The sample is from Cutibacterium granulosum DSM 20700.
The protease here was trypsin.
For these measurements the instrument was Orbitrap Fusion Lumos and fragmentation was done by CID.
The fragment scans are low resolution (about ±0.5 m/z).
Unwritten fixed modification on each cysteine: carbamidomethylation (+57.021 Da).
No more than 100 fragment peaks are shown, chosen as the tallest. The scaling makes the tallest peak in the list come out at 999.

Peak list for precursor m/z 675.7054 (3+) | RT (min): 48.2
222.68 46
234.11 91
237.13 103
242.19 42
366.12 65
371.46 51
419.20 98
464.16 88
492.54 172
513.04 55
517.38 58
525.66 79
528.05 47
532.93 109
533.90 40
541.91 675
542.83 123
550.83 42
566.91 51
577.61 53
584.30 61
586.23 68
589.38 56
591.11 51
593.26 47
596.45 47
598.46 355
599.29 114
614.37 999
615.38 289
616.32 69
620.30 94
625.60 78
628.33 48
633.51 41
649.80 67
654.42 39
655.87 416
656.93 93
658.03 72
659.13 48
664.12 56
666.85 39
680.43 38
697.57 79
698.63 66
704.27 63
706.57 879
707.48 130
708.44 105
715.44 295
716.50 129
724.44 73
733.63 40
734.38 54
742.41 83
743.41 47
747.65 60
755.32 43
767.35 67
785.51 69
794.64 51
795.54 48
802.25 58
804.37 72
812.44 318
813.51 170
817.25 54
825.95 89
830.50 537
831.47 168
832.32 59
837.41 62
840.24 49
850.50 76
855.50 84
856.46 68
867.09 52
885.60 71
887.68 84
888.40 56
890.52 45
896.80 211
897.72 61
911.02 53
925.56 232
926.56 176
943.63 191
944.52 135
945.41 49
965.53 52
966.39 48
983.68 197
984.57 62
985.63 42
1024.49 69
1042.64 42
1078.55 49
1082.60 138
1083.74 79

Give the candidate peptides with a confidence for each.
RGEQALSIQVLDTPPSVSK (high, 99%)

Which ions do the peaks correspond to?
234.11 is y2 | 492.54 is b9++ | 517.38 is y5 | 532.93 is b10-H2O++ | 541.91 is b10++ | 598.46 is b11++ | 614.37 is y6 | 615.38 is y6 iso1 | 655.87 is b12++ | 706.57 is b13++ | 715.44 is y7 | 716.50 is y7 iso1 | 724.44 is b7-H2O | 742.41 is b7 | 743.41 is b7 iso1 | 812.44 is y8-H2O | 813.51 is y8-H2O iso1 | 830.50 is y8 | 831.47 is y8 iso1 | 855.50 is b8 | 887.68 is b17-H2O++ | 896.80 is b17++ | 925.56 is y9-H2O | 926.56 is y9-H2O iso1 | 943.63 is y9 | 944.52 is y9 iso1 | 983.68 is b9 | 984.57 is b9 iso1 | 1042.64 is y10 | 1082.60 is b10 | 1083.74 is b10 iso1

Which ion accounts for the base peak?
The ion observed at m/z 614.37 is y6. It represents the last 6 residues (PPSVSK), charge 1+.

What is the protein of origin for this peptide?
Cold-shock protein (H641_09009, U1F7B3), residues 55 to 73.

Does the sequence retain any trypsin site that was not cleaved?
1 (after R1).